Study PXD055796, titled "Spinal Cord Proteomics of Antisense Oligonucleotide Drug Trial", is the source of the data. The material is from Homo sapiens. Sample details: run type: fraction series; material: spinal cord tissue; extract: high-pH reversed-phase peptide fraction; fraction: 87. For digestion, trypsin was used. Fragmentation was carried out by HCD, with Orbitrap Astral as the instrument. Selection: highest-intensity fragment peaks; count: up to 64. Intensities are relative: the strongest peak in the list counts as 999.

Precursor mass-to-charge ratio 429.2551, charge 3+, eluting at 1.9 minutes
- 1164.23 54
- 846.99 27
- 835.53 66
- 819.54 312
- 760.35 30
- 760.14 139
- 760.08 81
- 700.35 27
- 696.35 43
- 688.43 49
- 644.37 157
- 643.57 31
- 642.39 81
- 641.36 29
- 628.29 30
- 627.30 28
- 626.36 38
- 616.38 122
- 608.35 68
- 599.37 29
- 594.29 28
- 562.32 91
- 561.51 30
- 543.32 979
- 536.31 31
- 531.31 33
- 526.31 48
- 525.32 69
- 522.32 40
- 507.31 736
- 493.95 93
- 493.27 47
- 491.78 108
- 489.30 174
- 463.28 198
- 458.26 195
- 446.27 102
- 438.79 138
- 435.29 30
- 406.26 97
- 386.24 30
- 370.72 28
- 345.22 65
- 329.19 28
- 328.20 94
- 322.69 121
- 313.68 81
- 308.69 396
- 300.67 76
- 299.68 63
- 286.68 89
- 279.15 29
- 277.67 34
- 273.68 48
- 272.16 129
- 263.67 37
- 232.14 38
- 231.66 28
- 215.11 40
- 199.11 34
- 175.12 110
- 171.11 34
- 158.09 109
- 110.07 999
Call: (+304.21)-TTHVPTLGR (0.99)
Monoisotopic mass: 1284.7475 Da | Backbone bonds with an ion: 8 of 8 | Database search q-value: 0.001 | Source protein: Laminin subunit alpha-5 (LAMA5, O15230) | Protein positions: 1290-1298 | Taxon: Homo sapiens | Neutral mass: 1284.743 Da | Cleavage: one end was not made by the enzyme
Assignments:
mz,ion
175.12,y1
232.14,y2
345.22,y3
446.27,y4
543.32,y5
272.16,y5^2
642.39,y6
406.26,b1
507.31,b2
644.37,b3
322.69,b3^2
158.09,y1-NH3
215.11,y2-NH3
328.20,y3-NH3
525.32,y5-H2O
526.31,y5-NH3
489.30,b2-H2O
626.36,b3-H2O
313.68,b3-H2O^2
616.38,a3
171.11,int LG
199.11,int PT
110.07,imm H